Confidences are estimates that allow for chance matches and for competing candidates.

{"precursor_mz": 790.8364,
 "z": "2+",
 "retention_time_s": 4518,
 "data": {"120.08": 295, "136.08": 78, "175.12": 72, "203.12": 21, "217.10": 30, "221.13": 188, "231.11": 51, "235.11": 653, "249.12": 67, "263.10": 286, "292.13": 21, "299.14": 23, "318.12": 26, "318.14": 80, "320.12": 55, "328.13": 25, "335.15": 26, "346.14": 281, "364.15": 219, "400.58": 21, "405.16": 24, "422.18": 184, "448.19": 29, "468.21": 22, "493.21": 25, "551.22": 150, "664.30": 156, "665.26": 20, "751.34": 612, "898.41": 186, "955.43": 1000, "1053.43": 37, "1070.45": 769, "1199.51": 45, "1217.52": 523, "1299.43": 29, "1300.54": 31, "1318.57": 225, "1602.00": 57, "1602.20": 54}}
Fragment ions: 175.12 [y1 +R], 335.15 [y2 +C(+57.02)], 422.18 [y3 +S], 551.22 [y4 +E], 664.30 [y5 +L], 751.34 [y6 +S], 898.41 [y7 +F], 955.43 [y8 +G], 1070.45 [y9 +D], 1217.52 [y10 +F], 1318.57 [y11 +T], 263.10 [b2 +DF], 364.15 [b3 +T], 318.12 [y2-NH3], 405.16 [y3-NH3], 1053.43 [y9-NH3], 1199.51 [y10-H2O], 346.14 [b3-H2O], 493.21 [b4-H2O], 665.26 [b6-H2O], 235.11 [a2], 221.13 [internal-FT-CO], 231.11 [internal-FT-H2O], 249.12 [internal-FT], 292.13 [internal-GFS], 320.12 [internal-FDG], 120.08 [F immonium]
Putative peptide: DFTFDGFSLESC(+57.02)R
Assignment confidence: 0.99
Chemical formula: C69H97N17O24S | Monoisotopic mass: 1579.6613 Da | Precursor mass error: -1.9 ppm | Intensity explained: 93% | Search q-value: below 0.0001 | Observed mass: 1579.658 Da | Order taken from the database: D1-F2

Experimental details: Sample source (organism): Schistosoma mansoni. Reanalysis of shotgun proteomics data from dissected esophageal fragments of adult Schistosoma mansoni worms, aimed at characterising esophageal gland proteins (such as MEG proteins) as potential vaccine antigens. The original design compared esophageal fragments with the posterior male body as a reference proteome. Sample conditions: material: esophageal fragment of adult worm; time: adult, 45 days after mouse infection. The proteins underwent trypsin digestion. The peptides were measured on Q Exactive HF.